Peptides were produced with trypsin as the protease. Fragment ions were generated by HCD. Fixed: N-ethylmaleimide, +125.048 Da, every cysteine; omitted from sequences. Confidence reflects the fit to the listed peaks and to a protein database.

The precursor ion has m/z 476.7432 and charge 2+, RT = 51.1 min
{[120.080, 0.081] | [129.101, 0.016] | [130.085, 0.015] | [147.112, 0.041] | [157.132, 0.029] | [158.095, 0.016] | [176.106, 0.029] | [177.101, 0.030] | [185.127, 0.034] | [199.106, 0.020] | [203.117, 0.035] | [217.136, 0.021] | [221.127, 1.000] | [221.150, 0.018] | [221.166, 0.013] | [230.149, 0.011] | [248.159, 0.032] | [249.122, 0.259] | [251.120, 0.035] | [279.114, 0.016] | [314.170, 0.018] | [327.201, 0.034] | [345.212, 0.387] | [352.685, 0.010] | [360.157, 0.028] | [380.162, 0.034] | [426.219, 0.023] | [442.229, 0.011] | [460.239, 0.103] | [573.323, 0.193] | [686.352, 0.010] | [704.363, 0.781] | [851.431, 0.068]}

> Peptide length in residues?
A total of 8 residues.

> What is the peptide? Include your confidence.
TFMIDPTK - 99%

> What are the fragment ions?
147.112,y1
248.159,y2
345.212,y3
460.239,y4
573.323,y5
704.363,y6
352.685,y6^2
851.431,y7
426.219,y7^2
249.122,b2
380.162,b3
129.101,y1-18
130.085,y1-17
230.149,y2-18
327.201,y3-18
442.229,y4-18
686.352,y6-18
221.127,a2
199.106,internal-PT
251.120,internal-FM-28
279.114,internal-FM
360.157,internal-MID
120.080,Imm-F

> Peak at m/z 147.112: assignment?
m/z: 147.112 | Ion: y1 | Description: the last residue (K), charge 1+

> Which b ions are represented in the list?
b2 and b3.

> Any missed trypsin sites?
Count: 0.

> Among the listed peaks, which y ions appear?
y1, y2, y3, y4, y5, y6 and y7.